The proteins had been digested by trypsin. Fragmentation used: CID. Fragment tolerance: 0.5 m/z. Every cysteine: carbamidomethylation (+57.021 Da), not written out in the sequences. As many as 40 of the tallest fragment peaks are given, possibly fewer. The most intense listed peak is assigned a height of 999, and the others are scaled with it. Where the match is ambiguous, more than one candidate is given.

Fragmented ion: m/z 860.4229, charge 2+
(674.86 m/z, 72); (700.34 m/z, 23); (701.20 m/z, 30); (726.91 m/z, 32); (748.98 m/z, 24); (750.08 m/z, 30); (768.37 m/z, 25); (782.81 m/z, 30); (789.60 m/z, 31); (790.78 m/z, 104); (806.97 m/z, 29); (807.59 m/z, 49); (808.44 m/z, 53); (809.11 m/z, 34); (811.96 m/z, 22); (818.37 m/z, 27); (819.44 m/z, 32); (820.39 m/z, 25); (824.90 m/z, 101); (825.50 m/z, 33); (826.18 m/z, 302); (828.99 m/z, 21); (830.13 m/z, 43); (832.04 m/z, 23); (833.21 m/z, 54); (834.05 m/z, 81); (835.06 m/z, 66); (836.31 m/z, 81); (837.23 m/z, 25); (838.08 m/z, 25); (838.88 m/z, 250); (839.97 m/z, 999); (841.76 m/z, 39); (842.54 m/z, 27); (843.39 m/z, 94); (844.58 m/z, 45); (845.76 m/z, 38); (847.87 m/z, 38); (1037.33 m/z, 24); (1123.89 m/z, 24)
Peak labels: none
What it could be: unassigned
Precursor neutral mass: 1718.831 Da